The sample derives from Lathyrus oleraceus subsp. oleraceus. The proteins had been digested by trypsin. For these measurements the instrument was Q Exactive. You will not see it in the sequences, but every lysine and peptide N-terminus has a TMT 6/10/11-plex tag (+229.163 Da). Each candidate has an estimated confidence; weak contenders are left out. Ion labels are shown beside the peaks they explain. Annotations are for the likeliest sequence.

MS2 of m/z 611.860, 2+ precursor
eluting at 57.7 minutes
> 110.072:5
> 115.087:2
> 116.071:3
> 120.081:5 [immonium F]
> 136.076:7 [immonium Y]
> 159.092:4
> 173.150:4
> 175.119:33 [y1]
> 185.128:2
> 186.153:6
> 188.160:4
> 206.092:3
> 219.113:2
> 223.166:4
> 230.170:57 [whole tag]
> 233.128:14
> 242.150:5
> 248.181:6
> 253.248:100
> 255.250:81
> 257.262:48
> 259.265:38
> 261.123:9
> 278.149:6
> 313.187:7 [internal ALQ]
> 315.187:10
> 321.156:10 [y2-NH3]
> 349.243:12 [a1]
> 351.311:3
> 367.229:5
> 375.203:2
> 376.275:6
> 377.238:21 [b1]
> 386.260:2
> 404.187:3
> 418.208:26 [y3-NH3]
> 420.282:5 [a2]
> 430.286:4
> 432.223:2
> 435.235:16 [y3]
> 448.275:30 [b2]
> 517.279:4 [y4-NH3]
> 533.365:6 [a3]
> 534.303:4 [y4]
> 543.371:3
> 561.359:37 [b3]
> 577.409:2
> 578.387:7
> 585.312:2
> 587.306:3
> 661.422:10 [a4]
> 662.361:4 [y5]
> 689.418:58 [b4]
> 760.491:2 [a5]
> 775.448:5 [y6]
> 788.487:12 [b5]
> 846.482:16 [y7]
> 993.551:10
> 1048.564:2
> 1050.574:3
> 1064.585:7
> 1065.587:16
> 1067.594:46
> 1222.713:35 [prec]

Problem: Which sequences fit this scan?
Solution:
1) FALQVPYR, probability 99%